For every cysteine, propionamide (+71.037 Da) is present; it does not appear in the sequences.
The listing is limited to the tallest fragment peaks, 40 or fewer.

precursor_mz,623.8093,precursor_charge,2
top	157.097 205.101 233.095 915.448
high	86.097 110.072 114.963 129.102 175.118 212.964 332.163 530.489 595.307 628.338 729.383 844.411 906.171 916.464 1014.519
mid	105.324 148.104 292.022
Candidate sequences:
* TMVADTPENLR: very strong, 99%
Modified residues: none
Theoretical neutral mass: 1245.6023 Da
Mass error: +1.4 ppm
Bond coverage: 6 of 10
Source protein: LIM and SH3 domain protein 1 (LASP1, Q3B7M5)
Organism: Bos taurus
Neutral mass: 1245.604 Da
Termini: one end was not made by the enzyme
Fragment assignments: 233.095 is b2 | 915.448 is y8 | 205.101 is a2 | 628.338 is y5 | 1014.519 is y9 | 729.383 is y6 | 844.411 is y7 | 332.163 is b3 | 86.097 is imm. L/I | 175.118 is y1

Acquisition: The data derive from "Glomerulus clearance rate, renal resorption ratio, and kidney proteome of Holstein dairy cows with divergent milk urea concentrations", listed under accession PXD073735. This one is from Bos taurus. Recorded for this sample: strain: German Holstein; material: kidney cortex and medulla; medium: total mixed ration, 15% crude protein. Enzyme used for proteolysis: trypsin. Spectra from Q Exactive HF.